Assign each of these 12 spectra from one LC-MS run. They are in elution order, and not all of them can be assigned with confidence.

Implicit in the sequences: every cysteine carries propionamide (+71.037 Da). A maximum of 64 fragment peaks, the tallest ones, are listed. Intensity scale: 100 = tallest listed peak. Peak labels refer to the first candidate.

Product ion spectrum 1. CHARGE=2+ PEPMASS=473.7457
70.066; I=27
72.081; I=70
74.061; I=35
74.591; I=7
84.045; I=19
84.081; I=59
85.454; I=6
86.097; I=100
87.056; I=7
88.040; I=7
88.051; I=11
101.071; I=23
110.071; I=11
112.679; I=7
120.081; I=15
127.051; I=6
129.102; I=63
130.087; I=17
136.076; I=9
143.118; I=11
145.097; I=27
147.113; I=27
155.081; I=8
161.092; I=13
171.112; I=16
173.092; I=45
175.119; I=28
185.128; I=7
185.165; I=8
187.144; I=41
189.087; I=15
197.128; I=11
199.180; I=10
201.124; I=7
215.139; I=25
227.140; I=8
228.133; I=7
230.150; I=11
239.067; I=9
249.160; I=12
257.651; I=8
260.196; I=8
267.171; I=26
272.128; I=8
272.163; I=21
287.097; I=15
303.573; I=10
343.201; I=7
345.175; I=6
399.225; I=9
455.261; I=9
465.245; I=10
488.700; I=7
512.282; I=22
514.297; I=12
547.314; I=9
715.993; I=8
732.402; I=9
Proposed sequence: unidentified
Measured neutral mass: 945.477 Da

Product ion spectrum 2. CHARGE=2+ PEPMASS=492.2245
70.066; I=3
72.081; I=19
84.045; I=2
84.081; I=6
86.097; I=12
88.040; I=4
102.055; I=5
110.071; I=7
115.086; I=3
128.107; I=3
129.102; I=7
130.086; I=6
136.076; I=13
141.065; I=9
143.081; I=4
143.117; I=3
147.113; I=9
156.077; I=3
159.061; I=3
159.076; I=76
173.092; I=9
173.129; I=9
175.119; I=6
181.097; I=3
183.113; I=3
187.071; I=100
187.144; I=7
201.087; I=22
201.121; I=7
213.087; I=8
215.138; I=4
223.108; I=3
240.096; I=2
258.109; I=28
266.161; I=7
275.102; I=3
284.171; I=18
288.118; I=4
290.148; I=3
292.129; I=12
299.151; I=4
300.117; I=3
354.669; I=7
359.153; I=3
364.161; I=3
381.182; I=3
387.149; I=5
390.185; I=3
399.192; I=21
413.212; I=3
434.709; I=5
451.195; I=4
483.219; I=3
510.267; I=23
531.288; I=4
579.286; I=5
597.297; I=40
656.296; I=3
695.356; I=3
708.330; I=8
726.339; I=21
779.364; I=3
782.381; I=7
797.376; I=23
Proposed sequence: no peptide assigned
Measured neutral mass: 982.434 Da

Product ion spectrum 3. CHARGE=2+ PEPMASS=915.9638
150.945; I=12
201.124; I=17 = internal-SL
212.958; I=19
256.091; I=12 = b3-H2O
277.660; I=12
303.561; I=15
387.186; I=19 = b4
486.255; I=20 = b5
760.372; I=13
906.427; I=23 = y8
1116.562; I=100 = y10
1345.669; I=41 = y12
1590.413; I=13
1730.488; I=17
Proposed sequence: ADSLVTQPISQSQAETR (90%)
Modified residues: none; Monoisotopic mass: 1829.9119 Da; Error: +0.6 ppm; Explained intensity: 70%; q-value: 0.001; Measured neutral mass: 1829.913 Da

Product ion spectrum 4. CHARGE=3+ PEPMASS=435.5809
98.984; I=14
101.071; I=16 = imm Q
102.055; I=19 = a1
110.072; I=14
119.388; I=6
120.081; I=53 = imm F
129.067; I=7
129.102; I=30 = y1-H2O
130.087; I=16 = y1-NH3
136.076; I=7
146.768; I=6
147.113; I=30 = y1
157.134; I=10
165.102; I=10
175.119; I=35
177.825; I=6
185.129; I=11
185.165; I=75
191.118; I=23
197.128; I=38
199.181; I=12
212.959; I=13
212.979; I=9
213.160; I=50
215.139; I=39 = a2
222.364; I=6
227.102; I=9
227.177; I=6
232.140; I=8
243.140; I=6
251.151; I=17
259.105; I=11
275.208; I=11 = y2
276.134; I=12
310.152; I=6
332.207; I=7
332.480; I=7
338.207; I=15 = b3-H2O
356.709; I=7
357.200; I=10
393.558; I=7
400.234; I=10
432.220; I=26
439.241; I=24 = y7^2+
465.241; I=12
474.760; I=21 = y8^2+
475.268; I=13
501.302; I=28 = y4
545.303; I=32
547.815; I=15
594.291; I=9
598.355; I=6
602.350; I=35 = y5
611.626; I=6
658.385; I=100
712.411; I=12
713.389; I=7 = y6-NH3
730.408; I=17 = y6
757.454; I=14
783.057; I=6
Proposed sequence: ELLAFQTPEKK isolated at M+1 (90%)
Modified residues: none; Monoisotopic mass: 1302.7184 Da; Explained intensity: 33%; Measured neutral mass: 1303.721 Da (M+1 peak)

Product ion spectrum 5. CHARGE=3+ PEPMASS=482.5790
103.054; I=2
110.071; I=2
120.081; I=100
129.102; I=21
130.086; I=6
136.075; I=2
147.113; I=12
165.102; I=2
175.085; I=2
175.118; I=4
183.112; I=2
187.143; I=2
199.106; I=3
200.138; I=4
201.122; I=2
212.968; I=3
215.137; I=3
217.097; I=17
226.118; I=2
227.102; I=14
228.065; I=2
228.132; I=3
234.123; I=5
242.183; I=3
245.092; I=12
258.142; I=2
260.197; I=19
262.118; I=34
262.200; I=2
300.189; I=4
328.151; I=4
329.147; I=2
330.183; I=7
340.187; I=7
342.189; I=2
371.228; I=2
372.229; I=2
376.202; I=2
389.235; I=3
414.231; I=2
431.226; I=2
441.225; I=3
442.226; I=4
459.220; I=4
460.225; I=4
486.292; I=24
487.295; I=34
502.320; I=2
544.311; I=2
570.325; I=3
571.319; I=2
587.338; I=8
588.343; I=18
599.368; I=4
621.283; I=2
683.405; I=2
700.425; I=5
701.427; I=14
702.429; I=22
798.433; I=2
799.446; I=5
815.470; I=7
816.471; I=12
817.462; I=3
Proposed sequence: no reliable match
Measured neutral mass: 1444.715 Da

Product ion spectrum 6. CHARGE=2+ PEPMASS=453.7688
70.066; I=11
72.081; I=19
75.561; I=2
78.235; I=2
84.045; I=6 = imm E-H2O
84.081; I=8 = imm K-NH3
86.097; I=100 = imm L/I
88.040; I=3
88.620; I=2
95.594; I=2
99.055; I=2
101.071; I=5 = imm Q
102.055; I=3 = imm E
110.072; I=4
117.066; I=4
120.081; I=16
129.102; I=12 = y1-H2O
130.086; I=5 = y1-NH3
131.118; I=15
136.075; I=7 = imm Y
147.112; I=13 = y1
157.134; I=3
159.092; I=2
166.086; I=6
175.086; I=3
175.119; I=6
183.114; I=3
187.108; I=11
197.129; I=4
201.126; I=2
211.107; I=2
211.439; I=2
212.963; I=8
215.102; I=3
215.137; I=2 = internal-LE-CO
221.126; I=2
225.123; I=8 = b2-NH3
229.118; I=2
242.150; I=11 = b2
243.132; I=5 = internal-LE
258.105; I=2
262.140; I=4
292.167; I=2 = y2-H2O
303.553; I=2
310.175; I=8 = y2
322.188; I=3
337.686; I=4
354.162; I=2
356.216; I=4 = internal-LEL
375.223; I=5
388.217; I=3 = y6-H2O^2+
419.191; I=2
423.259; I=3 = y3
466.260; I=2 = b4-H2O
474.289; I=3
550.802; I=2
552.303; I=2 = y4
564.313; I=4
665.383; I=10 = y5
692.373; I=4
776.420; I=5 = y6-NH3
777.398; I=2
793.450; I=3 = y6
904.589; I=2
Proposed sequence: LQLELYK (95%)
Modified residues: none; Monoisotopic mass: 905.5222 Da; Error: +0.9 ppm; Explained intensity: 55%; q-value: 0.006; Measured neutral mass: 905.523 Da

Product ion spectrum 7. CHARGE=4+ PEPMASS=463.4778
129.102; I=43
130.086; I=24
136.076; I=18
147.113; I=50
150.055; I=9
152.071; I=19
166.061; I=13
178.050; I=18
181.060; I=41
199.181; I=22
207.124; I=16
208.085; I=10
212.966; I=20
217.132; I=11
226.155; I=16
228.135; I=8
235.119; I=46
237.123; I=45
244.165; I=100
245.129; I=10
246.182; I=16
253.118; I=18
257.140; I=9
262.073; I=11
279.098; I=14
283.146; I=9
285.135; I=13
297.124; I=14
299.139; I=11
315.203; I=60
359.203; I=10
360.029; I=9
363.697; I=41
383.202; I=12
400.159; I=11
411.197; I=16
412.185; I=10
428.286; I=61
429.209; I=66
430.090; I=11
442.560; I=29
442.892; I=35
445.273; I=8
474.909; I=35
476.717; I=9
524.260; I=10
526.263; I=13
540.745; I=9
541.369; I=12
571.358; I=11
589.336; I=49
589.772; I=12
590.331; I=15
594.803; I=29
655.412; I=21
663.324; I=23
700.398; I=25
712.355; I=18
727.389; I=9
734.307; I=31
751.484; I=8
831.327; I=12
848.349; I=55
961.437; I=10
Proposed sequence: not identified
Measured neutral mass: 1849.882 Da

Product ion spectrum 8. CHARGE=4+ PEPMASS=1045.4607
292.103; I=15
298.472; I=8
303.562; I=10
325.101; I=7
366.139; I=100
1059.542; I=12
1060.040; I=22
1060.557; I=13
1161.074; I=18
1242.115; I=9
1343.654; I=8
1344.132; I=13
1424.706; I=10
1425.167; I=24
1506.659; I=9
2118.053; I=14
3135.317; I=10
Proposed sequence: unidentified
Measured neutral mass: 4177.814 Da

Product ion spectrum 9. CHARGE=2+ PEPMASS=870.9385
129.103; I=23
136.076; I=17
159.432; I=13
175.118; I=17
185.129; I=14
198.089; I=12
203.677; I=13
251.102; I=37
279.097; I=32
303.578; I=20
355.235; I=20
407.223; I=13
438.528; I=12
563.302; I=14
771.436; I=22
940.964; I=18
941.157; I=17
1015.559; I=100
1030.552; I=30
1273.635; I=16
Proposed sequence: none found
Measured neutral mass: 1739.862 Da

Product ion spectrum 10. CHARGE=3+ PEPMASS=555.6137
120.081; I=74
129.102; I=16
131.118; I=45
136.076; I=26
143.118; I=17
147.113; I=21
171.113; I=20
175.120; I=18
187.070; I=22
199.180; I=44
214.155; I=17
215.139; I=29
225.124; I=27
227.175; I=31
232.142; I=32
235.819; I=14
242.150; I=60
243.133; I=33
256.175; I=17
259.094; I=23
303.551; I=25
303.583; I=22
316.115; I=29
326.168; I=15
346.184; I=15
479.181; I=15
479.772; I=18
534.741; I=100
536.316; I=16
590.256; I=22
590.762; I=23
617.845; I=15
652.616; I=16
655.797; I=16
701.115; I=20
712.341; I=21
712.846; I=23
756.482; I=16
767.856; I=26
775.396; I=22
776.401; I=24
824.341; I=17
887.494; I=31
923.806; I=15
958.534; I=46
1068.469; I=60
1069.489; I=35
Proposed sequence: unassigned
Measured neutral mass: 1663.819 Da

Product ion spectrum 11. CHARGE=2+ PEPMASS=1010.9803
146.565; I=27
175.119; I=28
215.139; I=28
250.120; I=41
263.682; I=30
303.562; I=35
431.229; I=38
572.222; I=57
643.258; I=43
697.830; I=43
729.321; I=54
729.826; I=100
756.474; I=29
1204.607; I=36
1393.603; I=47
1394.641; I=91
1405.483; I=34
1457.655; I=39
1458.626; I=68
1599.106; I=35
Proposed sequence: no peptide assigned
Measured neutral mass: 2019.946 Da

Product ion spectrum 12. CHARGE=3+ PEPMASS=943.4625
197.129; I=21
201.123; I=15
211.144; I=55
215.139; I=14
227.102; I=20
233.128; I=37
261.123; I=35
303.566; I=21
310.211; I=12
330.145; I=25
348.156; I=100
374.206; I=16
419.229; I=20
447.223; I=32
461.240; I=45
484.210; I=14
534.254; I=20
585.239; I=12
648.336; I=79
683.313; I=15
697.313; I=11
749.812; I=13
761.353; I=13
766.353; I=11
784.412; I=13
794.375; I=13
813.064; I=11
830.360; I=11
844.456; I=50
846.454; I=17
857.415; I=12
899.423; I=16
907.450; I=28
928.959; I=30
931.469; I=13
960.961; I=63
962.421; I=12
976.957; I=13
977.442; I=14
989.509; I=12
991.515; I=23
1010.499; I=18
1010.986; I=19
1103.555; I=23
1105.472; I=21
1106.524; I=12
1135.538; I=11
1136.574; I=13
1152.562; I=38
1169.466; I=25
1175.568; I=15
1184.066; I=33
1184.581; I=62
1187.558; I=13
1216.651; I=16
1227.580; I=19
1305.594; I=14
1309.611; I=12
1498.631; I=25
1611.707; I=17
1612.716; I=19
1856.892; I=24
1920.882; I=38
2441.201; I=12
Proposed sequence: no confident match
Measured neutral mass: 2827.366 Da

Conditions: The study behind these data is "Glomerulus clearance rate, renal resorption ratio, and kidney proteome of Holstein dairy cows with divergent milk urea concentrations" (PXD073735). The sample material stems from Bos taurus. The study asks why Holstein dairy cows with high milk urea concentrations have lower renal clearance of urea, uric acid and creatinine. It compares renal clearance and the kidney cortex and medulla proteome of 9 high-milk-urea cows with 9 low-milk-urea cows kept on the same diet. The sample: strain: German Holstein; material: kidney cortex and medulla; medium: total mixed ration, 15% crude protein. The proteins had been digested by trypsin. Mass spectrometer used: Q Exactive HF.